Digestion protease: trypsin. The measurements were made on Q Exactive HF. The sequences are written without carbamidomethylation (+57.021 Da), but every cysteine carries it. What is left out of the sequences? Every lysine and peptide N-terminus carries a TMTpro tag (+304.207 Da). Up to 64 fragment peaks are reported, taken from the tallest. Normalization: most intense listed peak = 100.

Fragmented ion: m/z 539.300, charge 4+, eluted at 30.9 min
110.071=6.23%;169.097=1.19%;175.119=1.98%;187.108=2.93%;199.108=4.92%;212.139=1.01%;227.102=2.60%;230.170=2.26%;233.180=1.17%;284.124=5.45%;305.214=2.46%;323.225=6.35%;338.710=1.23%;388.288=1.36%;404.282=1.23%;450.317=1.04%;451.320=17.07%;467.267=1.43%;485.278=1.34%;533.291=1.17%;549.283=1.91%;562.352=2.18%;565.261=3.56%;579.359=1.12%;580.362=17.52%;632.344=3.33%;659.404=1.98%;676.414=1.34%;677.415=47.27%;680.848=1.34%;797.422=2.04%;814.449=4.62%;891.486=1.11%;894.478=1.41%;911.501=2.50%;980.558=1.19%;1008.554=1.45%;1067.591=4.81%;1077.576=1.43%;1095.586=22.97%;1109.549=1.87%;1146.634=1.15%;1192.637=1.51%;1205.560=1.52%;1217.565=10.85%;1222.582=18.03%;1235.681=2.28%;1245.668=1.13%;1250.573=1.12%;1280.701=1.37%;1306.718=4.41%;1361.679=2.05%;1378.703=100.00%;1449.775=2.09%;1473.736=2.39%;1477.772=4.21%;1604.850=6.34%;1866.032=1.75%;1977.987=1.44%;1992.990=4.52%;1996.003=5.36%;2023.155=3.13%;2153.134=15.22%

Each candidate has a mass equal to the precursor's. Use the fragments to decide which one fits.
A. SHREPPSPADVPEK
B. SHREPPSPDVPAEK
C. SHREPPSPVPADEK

Final answer: A, SHREPPSPADVPEK.

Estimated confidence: 99%
Fragment annotation:
- imm H, 110.071
- PA internal, 169.097
- EP-CO internal, 199.108
- EP internal, 227.102
- PAD internal, 284.124
- intact tag, 305.214
- y1, 451.320
- y2-H2O, 562.352
- PPSPAD internal, 565.261
- y2, 580.362
- b9 2+, 632.344
- y3-H2O, 659.404
- y3, 677.415
- b10-H2O 2+, 680.848
- b4-NH3, 797.422
- b4, 814.449
- b5-NH3, 894.478
- b5, 911.501
- a6, 980.558
- b6, 1008.554
- a7, 1067.591
- b7-H2O, 1077.576
- b7, 1095.586
- y8, 1146.634
- b8, 1192.637
- b9-H2O, 1245.668
- b10-NH3, 1361.679
- b10, 1378.703
- a11, 1449.775
- b11, 1477.772